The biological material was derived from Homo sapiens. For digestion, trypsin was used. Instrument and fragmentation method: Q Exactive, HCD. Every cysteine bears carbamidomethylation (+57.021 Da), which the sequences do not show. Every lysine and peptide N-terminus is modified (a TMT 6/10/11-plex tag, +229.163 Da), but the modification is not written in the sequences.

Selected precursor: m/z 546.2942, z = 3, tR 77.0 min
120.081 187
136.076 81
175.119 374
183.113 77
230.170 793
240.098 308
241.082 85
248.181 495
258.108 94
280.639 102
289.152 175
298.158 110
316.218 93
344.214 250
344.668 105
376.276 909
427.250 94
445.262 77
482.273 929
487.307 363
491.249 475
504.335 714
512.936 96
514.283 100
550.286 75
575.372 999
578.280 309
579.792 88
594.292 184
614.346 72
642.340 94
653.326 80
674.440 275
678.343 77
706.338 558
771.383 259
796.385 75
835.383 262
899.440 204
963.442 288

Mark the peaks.
376.276 (y1 +K); 504.335 (y2 +Q); 575.372 (y3 +A); 674.440 (y4 +V); 344.214 (b1 +N); 491.249 (b2 +M[Oxidation]); 578.280 (b3 +S); 706.338 (b4 +Q); 835.383 (b5 +E); 963.442 (b6 +Q); 487.307 (y2-NH3); 427.250 (b2-CH4SO); 514.283 (b3-CH4SO); 642.340 (b4-CH4SO); 771.383 (b5-CH4SO); 899.440 (b6-CH4SO); 316.218 (a1); 550.286 (a3); 678.343 (a4); 240.098 (int(QE-H2O)); 258.108 (int(QE)); 230.170 (whole tag)

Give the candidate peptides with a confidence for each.
NM[Oxidation]SQEQVAQK
P(correct): 0.99